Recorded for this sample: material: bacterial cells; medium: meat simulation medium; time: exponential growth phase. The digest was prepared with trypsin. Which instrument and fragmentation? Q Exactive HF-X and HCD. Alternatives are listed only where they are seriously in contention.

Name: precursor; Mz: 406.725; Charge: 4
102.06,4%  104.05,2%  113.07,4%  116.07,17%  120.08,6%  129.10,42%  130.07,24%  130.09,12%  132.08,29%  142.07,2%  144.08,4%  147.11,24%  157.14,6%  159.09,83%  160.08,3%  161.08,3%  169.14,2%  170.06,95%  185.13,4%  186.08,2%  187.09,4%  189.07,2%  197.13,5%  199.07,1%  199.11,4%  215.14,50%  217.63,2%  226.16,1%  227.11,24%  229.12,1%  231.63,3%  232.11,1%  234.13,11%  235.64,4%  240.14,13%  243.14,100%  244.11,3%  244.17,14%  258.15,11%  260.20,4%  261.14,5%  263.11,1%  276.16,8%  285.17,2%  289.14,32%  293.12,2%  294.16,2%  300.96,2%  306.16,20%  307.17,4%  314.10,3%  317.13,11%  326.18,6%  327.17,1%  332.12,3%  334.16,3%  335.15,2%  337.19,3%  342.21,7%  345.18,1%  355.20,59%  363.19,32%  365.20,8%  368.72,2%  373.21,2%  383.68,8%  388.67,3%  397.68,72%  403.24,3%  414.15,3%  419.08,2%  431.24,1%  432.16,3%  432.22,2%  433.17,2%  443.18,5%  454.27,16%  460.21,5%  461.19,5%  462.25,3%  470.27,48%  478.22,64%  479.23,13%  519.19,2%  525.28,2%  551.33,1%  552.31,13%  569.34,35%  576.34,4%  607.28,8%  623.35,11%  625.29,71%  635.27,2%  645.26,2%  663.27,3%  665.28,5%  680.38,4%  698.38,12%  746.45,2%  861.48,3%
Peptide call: VHGAPLGMDGIEATKK
Assignment confidence: high
Modified residues: none
Chemical formula: C70H118N20O22S
Calculated monoisotopic mass: 1622.8450 Da
Backbone bonds with an ion: 8 of 15
Neutral mass: 1622.871 Da
Peak assignments: 102.06 imm(E); 104.05 imm(M); 129.10 y1-H2O+; 130.09 y1-NH3+; 147.11 y1+; 231.63 b5++; 294.16 b3+; 365.20 b4+; 431.24 y8++; 462.25 b5+; 525.28 y10++; 576.34 y5+; 746.45 y7+; 861.48 y8+